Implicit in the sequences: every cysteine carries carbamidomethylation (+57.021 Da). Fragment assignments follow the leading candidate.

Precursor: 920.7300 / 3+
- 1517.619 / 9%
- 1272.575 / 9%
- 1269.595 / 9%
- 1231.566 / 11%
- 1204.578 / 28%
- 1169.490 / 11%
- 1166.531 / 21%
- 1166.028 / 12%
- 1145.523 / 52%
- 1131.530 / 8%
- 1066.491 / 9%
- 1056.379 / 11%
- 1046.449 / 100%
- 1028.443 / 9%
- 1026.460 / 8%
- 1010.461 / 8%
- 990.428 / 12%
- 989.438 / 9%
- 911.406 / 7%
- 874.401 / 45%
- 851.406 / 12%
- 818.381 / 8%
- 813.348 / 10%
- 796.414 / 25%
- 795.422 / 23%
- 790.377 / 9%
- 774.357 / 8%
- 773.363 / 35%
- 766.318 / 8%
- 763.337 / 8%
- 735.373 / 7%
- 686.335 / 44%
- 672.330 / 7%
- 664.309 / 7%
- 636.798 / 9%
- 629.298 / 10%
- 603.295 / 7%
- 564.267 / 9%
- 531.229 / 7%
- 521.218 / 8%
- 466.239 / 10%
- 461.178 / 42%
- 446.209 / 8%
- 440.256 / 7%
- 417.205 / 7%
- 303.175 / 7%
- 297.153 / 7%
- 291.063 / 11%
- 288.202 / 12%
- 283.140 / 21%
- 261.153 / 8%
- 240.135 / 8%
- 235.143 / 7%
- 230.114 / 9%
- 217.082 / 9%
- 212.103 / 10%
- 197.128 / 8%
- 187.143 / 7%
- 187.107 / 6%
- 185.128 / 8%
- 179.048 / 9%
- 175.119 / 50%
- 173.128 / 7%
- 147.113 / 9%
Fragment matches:
- y9, 1046.449
- y10, 1145.523
- y1, 175.119
- y7, 874.401
- y5, 686.335
- y6, 773.363
- y3, 466.239
- y4, 629.298
- internal DT, 217.082
- y9-H2O, 1028.443
- y8, 989.438
- y10-H2O 2+, 564.267
- b4, 521.218
- y2, 303.175
- a2, 235.143
Rank 1: VYEEEYGSSLEDDVVGDTSGYYQR
ID confidence: good
Calculated monoisotopic mass: 2759.1722 Da
Error: -1.5 ppm
Matched intensity: 43%
Cleavages seen: 11 of 23
Source protein: Annexin A5 (ANXA5, P08758)
Residues whose order the peaks leave open: V1-E4, E5-V14

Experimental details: The sample analysed here came from Homo sapiens. Sample details: strain: U2OS; material: whole cell lysate; method: SILAC (light vs heavy arginine), Q Exactive Top10 DDA. The fragmentation method was HCD.